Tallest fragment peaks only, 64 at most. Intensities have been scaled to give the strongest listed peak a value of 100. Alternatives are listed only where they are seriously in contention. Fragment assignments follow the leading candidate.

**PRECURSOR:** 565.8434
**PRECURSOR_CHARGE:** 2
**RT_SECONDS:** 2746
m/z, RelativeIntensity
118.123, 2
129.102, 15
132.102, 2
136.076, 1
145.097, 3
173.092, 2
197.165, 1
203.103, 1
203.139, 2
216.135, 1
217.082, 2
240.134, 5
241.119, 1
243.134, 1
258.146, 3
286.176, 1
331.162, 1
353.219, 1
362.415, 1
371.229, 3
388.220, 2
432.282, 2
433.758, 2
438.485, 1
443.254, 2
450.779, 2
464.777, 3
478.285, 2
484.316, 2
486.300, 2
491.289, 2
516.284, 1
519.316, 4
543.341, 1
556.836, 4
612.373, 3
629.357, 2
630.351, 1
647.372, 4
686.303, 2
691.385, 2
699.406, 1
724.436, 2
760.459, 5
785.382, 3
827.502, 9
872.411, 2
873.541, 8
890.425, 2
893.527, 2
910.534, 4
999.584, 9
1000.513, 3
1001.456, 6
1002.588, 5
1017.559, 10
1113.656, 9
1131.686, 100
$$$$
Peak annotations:
827.502  b7
999.584  b9
873.541  y8
1002.588  y9
240.134  b2-H2O
760.459  y7
556.836  p-H2O++
910.534  b8-H2O
647.372  y6
519.316  y5
258.146  b2
612.373  b5
464.777  b8++
371.229  b3
484.316  b4
203.139  y2
388.220  internal SKTA
629.357  y6-H2O
132.102  y1
432.282  y4
491.289  b9-H2O++
699.406  b6
241.119  b2-NH3
353.219  b3-H2O
286.176  y3-H2O
630.351  y6-NH3
Hits:
1. KELLQSKTAL: 0.99
Modified residues: none
Molecular formula: C50H91N13O16
Precursor mass error: +1.4 ppm
Bond coverage: 9 of 9
Source protein: Cytoskeleton-associated protein 2 (CKAP2, Q8WWK9)
Protein positions: 288-297
Species: Homo sapiens
Neutral mass: 1129.672 Da
Order not fixed by the main ion series: none

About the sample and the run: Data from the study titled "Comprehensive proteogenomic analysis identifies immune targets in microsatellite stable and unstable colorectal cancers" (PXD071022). This sample is of Homo sapiens origin. The sample: material: primary tumor tissue (colon); clinical group: colorectal adenocarcinoma; extract: HLA class I peptides (W6/32 immunoprecipitation). Note that the peptides were measured with no protease digestion. Spectrometer: Orbitrap Ascend.